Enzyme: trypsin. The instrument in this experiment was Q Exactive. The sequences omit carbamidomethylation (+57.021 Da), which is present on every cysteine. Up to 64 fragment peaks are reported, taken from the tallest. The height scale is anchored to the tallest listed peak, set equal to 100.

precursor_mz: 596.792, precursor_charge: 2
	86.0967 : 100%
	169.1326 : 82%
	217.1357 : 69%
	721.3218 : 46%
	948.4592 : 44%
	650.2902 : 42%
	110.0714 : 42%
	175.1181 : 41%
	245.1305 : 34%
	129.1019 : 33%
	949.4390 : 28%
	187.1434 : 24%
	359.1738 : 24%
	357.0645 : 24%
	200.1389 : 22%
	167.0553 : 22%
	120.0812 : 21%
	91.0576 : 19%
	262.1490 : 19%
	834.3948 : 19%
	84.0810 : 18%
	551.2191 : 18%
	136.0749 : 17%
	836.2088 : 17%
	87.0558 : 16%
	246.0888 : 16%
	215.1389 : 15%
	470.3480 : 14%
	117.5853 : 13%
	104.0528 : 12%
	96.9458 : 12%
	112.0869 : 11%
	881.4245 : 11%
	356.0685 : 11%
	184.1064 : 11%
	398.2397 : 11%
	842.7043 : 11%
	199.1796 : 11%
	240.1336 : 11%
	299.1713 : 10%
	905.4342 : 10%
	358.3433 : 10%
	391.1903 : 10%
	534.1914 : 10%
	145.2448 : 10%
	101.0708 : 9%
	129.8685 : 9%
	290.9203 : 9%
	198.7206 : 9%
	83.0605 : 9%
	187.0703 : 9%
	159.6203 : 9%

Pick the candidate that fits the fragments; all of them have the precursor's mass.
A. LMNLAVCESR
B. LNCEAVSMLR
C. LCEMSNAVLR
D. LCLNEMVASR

LMNLAVCESR, choice A. b and y ions matched to peaks: 9 for A, 1 for B, 1 for C and 2 for D.

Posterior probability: 0.99
Identified fragments: Imm-L/I = 86.0967, Imm-N = 87.0558, Imm-M = 104.0528, Imm-R-NH3 = 112.0869, y1 = 175.1181, a2 = 217.1357, b2 = 245.1305, int(MN) = 246.0888, y2 = 262.1490, int(NLA) = 299.1713, b3 = 359.1738, y3 = 391.1903, int(NLAV) = 398.2397, y4-NH3 = 534.1914, y4 = 551.2191, y5 = 650.2902, y6 = 721.3218, y7 = 834.3948, y8 = 948.4592